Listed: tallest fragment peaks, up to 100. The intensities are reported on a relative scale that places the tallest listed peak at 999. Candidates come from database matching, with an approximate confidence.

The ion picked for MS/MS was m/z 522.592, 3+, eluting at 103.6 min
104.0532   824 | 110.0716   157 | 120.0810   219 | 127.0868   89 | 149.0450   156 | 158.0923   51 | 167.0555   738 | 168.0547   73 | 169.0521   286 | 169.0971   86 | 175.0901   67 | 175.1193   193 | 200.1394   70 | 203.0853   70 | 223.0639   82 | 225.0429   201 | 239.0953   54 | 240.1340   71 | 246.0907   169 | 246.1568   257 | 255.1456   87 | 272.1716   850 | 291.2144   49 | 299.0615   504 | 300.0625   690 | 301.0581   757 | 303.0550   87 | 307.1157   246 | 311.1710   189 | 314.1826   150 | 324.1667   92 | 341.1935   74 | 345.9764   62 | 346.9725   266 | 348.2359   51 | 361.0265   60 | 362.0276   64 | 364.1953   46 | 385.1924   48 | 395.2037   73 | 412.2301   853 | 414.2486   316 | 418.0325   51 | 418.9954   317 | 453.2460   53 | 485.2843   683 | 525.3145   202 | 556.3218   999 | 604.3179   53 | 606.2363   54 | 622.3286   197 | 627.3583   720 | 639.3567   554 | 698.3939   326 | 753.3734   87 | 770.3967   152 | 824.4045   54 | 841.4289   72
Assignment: [+144.1021]-TPAAAAAMNLAS[+79.9663]PR (secure)
Molecular formula: C60[13C]3H109N19[15N]O22PS
Intensity explained: 56%
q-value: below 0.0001
Protein match: Serine/arginine repetitive matrix protein 2 (Srrm2, Q8BTI8)
Position in protein: 2213-2226
Species: Mus musculus
Precursor neutral mass: 1564.754 Da
Fragment assignments: y1+ at 175.1193, y2+ at 272.1716, b1+ at 246.1568, b3+ at 414.2486, b4+ at 485.2843, b5+ at 556.3218, b6+ at 627.3583, b7+ at 698.3939, y1-NH3+ at 158.0923, y2-NH3+ at 255.1456, y3-H3PO4+ at 341.1935, y4-H3PO4+ at 412.2301, y5-H3PO4+ at 525.3145, y6-H3PO4+ at 639.3567, y7-H3PO4+ at 770.3967, y8-H3PO4+ at 841.4289, internal PA at 169.0971, internal AM-CO at 175.0901, internal AM at 203.0853, internal PAA at 240.1340, internal MN at 246.0907, internal PAAA at 311.1710, internal PAAAAA at 453.2460, imm(M) at 104.0532

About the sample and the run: Taxonomy: Mus musculus. The study asks how type I interferon (IFN-α) changes protein phosphorylation in the brain. Primary mouse microglia and astrocytes were treated with IFN-α for 0, 5, 15 and 30 min, and cerebella of transgenic GIFN39 mice with brain-targeted IFN-α production were compared with wild-type mice. Conditions were multiplexed with isobaric labels, and peptides were split into phospho-enriched and non-phosphorylated populations with HILIC fractionation. Experimental condition: material: primary astrocytes; extract: singly phosphorylated peptides; fraction: 2. Digested with trypsin. Which instrument? Q Exactive.